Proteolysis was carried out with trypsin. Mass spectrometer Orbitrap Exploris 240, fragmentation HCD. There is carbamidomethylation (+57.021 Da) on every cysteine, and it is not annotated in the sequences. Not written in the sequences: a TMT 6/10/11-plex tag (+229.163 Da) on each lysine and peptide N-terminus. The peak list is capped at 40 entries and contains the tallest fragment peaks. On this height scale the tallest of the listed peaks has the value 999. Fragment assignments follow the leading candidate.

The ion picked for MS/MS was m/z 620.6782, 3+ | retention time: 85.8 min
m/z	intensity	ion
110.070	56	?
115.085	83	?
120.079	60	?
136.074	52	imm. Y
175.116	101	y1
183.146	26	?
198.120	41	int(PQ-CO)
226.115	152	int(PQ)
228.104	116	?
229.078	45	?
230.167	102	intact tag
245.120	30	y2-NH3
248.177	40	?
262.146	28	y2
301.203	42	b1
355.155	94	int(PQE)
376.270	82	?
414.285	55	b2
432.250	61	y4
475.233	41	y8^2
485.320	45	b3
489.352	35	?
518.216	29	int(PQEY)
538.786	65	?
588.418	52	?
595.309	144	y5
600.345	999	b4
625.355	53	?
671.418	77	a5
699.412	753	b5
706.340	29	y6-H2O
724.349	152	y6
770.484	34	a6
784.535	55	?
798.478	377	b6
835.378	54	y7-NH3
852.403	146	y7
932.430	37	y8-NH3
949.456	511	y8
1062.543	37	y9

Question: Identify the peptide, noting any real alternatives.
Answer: {"ALADVVIPQEYGISR": "very strong"}

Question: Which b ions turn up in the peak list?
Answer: b1, b2, b3, b4, b5 and b6.

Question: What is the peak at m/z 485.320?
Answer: Assignment for m/z 485.320: b3, i.e. the first 3 residues (ALA), charge 1+.

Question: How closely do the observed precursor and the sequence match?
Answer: We calculate m/z 620.6858, so the error is -12.2 ppm.

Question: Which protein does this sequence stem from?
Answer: Inositol hexakisphosphate and diphosphoinositol-pentakisphosphate kinase 1 (Ppip5k1, A2ARP1), residues 766 to 780.